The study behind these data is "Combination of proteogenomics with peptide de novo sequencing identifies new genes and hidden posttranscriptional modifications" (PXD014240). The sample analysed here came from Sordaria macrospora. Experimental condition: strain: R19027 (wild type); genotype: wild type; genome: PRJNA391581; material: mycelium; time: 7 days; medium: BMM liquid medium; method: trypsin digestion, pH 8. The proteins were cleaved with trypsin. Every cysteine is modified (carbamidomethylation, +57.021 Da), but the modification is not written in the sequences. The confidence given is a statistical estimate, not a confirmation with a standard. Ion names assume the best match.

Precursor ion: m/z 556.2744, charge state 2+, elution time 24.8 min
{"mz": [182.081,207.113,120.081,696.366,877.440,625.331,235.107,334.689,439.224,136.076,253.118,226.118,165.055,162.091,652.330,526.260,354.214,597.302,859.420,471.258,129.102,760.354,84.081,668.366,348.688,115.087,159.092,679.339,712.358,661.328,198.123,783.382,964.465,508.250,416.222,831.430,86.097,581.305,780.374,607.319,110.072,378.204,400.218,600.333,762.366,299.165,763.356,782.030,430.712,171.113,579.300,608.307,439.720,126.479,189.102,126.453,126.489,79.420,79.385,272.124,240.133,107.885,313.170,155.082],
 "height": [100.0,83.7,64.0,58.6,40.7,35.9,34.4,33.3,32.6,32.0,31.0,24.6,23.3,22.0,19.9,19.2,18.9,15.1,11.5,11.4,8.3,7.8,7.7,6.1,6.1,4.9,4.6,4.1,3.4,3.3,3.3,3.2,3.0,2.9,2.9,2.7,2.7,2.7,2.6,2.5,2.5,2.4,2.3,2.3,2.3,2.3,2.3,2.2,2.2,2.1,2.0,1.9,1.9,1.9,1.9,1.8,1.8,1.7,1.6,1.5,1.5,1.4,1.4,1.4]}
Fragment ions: 182.081 -> y1 | 207.113 -> a2 | 120.081 -> imm F | 877.440 -> y8 | 625.331 -> int(PQKGDV) | 235.107 -> b2 | 439.224 -> y8²⁺ | 136.076 -> imm Y | 253.118 -> y2 | 226.118 -> int(PQ) | 652.330 -> y6 | 526.260 -> int(PQKGD) | 354.214 -> int(PQK) | 760.354 -> b7 | 84.081 -> imm K-NH3 | 198.123 -> int(PQ-CO) | 964.465 -> y9 | 400.218 -> int(KGDV) | 763.356 -> y7-NH3 | 430.712 -> y8-NH3²⁺ | 171.113 -> int(VA) | 272.124 -> int(GDV)
Peptide matches:
1. FSPQKGDVAY (confidence 99%)
PTMs: none; Chemical formula: C51H74N12O16; Precursor error: -0.3 ppm; Bond coverage: 6 of 9; Precursor neutral mass: 1110.534 Da; Termini: one end was not made by the enzyme